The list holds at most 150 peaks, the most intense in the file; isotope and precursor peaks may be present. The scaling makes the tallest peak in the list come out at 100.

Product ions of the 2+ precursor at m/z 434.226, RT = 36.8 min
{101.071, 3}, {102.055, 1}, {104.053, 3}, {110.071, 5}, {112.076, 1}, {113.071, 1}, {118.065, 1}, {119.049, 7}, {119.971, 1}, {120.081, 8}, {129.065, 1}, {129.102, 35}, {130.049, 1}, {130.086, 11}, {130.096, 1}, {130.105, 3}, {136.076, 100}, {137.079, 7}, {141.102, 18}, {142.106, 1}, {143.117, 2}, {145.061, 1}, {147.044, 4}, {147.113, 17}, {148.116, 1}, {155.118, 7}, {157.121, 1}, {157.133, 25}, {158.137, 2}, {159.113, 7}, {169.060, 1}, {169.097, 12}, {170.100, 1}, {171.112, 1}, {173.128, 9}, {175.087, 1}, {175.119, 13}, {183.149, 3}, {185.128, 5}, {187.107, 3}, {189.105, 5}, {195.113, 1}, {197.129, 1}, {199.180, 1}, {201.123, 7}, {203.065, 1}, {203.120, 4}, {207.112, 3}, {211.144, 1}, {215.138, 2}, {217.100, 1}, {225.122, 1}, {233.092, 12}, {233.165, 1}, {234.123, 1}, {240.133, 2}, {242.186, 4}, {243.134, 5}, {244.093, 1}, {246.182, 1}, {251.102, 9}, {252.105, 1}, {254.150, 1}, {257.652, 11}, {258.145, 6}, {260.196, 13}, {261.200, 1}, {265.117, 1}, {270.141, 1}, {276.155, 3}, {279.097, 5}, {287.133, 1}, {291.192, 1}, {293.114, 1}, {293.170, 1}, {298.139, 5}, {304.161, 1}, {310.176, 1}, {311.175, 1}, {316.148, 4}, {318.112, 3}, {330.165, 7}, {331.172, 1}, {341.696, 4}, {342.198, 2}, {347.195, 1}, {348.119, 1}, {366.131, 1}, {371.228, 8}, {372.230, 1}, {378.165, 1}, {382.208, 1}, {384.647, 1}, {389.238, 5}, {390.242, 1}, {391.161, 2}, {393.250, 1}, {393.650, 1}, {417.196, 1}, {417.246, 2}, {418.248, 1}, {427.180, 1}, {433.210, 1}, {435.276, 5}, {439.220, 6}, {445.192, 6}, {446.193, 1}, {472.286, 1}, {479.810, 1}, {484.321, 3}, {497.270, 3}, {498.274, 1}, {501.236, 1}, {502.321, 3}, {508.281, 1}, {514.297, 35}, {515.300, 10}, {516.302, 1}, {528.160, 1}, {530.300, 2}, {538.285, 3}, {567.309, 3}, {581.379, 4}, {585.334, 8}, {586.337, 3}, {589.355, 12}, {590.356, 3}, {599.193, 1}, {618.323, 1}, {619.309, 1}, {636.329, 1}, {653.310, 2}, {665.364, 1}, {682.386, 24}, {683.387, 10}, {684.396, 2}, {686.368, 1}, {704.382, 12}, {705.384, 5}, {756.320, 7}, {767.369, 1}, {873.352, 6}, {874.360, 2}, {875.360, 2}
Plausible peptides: {"YDSIELK": "99%"}
Elemental formula: C39H62N8O14; Calculated mass: 866.4385 Da; Order not shown by the fragments: none
Labelled peaks: 102.055 = Imm-E; 129.102 = y1-H2O; 130.086 = y1-NH3; 136.076 = Imm-Y; 137.079 = Imm-Y isotope; 147.113 = y1; 148.116 = y1 isotope; 242.186 = y2-H2O; 251.102 = a2; 252.105 = a2 isotope; 260.196 = y2; 261.200 = y2 isotope; 279.097 = b2; 298.139 = int DSI-H2O; 316.148 = int DSI; 330.165 = int SIE; 331.172 = int SIE isotope; 348.119 = b3-H2O; 366.131 = b3; 371.228 = y3-H2O; 372.230 = y3-H2O isotope; 389.238 = y3; 390.242 = y3 isotope; 445.192 = int DSIE; 446.193 = int DSIE isotope; 502.321 = y4; 589.355 = y5; 590.356 = y5 isotope; 686.368 = y6-H2O; 704.382 = y6; 705.384 = y6 isotope

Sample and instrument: Origin (species): Drosophila melanogaster. Proteins were proteolysed with trypsin. Instrument and fragmentation method: Q Exactive, HCD.